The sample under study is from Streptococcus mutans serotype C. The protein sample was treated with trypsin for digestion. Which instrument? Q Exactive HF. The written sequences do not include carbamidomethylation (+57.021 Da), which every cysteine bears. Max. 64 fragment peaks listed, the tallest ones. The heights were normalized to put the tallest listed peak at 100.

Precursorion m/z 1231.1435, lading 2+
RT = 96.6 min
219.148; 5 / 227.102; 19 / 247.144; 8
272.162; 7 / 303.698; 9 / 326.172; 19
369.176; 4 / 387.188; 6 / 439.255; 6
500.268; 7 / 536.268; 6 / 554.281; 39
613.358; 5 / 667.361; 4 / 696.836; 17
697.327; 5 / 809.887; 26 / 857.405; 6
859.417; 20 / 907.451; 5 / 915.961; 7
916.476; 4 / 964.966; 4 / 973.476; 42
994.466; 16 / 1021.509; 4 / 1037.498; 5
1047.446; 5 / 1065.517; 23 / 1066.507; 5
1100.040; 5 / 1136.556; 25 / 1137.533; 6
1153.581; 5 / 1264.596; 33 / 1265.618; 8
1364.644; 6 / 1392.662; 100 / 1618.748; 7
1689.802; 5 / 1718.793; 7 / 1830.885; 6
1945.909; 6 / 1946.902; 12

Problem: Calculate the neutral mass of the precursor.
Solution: It comes to 2460.272 Da, via (m/z − 1.00728) × 2.

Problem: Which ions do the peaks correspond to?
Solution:
b2 +VF 247.144
b8 857.405
b9 +H 994.466
b10 +A 1065.517
b11 +A 1136.556
b12 +Q 1264.596
b13 +Q 1392.662
b13(2+) 696.836
b15 +PE 1618.748
b15(2+) 809.887
b16(2+) +V 859.417
b17 +L 1830.885
b17(2+) 915.961
b18 +D 1945.909
b18(2+) 973.476
y6-18 613.358
b17-17(2+) 907.451
b18-17(2+) 964.966
b19-17(2+) 1021.509
b21-18(2+) 1100.040
a2 219.148
int. PE 227.102
int. ITG 272.162
int. PEV 326.172
int. DITG 387.188
int. PEVL 439.255
int. PEVLD 554.281
int. PEVLDI 667.361
b18 iso1 1946.902

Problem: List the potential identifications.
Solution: VFVGSEHTHAAQQPEVLDITGLI
Confidence: very high

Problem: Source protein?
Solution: Large ribosomal subunit protein uL13 (rplM, A0AAX1K2P0), residues 126 to 148.

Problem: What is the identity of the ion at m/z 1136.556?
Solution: The peak at m/z 1136.556 comes from b11, that is, the first 11 residues (VFVGSEHTHAA), charge 1+.

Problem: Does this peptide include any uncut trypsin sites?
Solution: No site was missed.

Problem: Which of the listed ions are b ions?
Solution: b2, b8, b9, b10, b11, b12, b13, b15, b16, b17 and b18.